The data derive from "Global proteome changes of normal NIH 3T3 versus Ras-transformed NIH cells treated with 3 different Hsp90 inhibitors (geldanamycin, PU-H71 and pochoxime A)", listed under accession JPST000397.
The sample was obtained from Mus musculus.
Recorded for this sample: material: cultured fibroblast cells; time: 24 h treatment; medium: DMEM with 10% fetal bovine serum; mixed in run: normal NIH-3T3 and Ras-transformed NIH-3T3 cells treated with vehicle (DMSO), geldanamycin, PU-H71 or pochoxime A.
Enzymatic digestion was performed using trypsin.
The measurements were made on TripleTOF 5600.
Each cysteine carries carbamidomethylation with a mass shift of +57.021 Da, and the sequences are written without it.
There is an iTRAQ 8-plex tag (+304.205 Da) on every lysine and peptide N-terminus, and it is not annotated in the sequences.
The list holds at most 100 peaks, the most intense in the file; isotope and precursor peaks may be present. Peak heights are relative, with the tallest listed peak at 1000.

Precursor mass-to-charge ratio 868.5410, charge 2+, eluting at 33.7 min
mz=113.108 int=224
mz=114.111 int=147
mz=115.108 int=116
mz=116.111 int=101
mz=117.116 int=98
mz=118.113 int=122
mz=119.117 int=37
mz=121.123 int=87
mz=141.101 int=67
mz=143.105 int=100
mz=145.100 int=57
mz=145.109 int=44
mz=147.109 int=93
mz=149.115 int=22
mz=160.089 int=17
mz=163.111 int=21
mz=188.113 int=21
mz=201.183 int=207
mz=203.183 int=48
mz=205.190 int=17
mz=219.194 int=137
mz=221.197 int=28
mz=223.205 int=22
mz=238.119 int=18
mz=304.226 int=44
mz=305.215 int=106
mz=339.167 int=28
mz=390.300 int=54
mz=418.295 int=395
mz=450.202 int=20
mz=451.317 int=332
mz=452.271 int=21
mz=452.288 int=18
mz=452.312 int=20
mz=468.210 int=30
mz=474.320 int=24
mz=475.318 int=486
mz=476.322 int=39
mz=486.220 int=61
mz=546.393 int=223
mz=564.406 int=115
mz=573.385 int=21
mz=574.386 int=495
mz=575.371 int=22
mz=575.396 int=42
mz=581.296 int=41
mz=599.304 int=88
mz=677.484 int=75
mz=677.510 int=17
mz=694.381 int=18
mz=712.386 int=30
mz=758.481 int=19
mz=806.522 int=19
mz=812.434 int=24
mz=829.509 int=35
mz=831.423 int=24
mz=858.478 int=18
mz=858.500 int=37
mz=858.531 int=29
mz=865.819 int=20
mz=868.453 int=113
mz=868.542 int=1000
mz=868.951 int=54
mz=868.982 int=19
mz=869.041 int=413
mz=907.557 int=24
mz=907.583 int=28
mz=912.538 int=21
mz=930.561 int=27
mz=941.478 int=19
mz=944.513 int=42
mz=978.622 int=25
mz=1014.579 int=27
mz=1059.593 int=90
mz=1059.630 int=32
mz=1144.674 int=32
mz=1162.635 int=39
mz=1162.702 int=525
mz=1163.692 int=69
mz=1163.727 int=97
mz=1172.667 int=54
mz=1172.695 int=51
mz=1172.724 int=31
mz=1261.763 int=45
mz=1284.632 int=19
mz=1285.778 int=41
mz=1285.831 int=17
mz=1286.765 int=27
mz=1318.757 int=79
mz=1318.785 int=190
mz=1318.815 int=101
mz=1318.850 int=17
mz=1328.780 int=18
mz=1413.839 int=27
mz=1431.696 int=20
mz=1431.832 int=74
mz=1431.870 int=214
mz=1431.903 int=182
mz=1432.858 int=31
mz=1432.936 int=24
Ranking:
1. IGVPSATEIIK, 0.99
Calculated monoisotopic mass: 1735.0705 Da
Error: -1.8 ppm
Explained intensity: 66%
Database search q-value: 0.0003
From protein: Nucleolar RNA helicase 2 (Ddx21, Q9JIK5)
Neutral mass: 1735.067 Da
Order not fixed by the main ion series: P4-S5
Matched peaks: 451.317: y1, 564.406: y2, 677.484: y3, 806.522: y4, 907.583: y5, 978.622: y6, 1162.702: y8, 1261.763: y9, 1318.785: y10, 418.295: b1, 475.318: b2, 574.386: b3, 758.481: b5, 829.509: b6, 930.561: b7, 1059.593: b8, 1172.695: b9, 1285.778: b10, 1144.674: y8-H2O, 912.538: b7-H2O, 390.300: a1, 546.393: a3, 868.542: parent++, 486.220: PSATE internal, 599.304: PSATEI internal, 305.215: tag ion, 113.108: reporter, 114.111: reporter, 115.108: reporter, 116.111: reporter, 117.116: reporter, 118.113: reporter, 119.117: reporter, 476.322: b2 isotope, 869.041: parent++ isotope